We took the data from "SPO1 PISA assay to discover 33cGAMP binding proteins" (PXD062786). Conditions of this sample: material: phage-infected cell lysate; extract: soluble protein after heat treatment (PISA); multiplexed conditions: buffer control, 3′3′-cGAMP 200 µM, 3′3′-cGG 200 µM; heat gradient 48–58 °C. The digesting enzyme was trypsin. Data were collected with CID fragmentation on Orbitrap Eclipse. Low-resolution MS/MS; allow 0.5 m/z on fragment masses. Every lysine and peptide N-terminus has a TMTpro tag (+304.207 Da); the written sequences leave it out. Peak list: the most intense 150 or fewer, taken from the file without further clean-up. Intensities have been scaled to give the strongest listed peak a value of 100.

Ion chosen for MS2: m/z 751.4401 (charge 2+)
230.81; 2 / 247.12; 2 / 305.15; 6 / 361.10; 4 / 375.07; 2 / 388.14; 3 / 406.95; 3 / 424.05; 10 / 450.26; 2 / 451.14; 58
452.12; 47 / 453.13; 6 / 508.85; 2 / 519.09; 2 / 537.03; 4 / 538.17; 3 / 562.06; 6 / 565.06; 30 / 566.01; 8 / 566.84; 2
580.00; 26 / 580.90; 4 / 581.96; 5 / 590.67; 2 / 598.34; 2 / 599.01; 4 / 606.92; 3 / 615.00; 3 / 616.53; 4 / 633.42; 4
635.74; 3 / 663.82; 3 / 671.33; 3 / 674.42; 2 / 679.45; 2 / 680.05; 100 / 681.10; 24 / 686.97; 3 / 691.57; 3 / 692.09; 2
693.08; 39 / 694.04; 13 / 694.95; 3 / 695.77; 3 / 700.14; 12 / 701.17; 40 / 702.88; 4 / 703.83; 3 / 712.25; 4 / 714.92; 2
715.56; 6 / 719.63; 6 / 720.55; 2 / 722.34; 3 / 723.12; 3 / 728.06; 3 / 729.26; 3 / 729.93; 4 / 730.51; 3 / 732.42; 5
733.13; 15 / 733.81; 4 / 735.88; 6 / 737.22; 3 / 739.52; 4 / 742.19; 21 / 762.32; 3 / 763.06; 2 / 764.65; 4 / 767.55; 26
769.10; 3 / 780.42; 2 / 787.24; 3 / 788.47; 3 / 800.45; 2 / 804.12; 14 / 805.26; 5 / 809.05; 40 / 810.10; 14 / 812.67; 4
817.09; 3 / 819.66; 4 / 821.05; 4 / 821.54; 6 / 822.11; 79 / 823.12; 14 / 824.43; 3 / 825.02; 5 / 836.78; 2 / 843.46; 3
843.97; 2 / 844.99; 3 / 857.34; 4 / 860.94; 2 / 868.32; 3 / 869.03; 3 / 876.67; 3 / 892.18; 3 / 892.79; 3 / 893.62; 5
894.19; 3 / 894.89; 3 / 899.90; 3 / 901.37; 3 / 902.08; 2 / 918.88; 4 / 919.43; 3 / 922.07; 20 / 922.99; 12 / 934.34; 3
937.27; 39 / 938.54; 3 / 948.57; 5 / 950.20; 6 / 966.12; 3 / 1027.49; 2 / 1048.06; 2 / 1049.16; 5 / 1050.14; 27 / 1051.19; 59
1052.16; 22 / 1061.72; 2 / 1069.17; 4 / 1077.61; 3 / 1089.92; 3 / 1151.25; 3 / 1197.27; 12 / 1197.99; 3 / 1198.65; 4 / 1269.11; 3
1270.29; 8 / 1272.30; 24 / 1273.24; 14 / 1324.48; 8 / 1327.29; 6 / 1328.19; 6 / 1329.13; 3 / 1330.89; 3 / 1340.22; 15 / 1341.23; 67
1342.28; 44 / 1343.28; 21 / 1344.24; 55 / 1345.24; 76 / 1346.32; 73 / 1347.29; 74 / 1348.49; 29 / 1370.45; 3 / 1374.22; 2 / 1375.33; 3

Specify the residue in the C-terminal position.
It is lysine (K).

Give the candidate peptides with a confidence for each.
FLDELEK (95%)

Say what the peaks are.
680.05 -> b3 | 822.11 -> y4 | 1051.19 -> b6 | 451.14 -> y1 | 809.05 -> b4 | 937.27 -> y5 | 693.08 -> y3 | 565.06 -> b2 | 1050.14 -> y6 | 580.00 -> y2 | 681.10 -> b3 isotope | 1052.16 -> b6 isotope | 742.19 -> prec-H2O 2+ | 922.07 -> b5 | 823.12 -> y4 isotope | 810.10 -> b4 isotope | 804.12 -> y4-H2O | 694.04 -> y3 isotope | 922.99 -> b5 isotope | 424.05 -> a1 | 566.01 -> b2 isotope | 562.06 -> y2-H2O | 805.26 -> y4-H2O isotope | 537.03 -> a2 | 580.90 -> y2 isotope

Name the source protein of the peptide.
Gene 33 protein (33, P06226), residues 4 to 10.

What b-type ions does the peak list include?
b2, b3, b4, b5 and b6.

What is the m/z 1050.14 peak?
The m/z 1050.14 peak is y6, meaning the last 6 residues (LDELEK), charge 1+.